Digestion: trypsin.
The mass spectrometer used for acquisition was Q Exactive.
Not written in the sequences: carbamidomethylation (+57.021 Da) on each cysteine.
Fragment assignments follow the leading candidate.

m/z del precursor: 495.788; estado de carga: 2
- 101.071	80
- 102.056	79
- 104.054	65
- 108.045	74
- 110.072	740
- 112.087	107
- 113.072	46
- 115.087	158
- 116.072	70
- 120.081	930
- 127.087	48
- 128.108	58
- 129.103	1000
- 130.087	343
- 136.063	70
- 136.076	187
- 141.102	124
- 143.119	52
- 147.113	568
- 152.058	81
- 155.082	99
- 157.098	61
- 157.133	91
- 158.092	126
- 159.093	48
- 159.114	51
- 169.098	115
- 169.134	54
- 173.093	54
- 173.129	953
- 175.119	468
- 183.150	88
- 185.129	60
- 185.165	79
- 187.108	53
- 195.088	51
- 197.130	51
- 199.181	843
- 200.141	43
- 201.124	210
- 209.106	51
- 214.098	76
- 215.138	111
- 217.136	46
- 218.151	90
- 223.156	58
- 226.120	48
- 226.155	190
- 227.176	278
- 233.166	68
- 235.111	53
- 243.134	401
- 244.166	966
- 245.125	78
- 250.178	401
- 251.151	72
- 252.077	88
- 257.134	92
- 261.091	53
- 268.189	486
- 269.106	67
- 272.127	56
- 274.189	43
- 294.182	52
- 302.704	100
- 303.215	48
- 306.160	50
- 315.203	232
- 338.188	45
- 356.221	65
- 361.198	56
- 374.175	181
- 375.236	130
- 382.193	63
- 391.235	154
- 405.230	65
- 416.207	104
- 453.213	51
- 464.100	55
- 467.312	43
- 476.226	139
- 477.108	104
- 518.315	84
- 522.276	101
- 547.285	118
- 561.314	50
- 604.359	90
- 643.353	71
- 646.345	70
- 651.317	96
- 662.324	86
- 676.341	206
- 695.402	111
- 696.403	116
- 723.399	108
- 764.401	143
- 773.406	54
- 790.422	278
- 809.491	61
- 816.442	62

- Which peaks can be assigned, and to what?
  {"147.113": "y1 +K", "244.166": "y2 +P", "391.235": "y3 +F", "522.276": "y4 +M", "651.317": "y5 +E", "764.401": "y6 +I", "227.176": "b2 +LL", "129.103": "y1-H2O", "130.087": "y1-NH3", "226.155": "y2-H2O", "199.181": "a2", "356.221": "int. LIE", "374.175": "int. IEM", "102.056": "imm E", "104.054": "imm M", "120.081": "imm F"}

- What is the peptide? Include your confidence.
  LLIEMFPK
Confidence: 99%

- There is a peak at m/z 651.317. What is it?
  The m/z 651.317 peak is y5, meaning the last 5 residues (EMFPK), charge 1+.

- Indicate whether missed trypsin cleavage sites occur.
  No.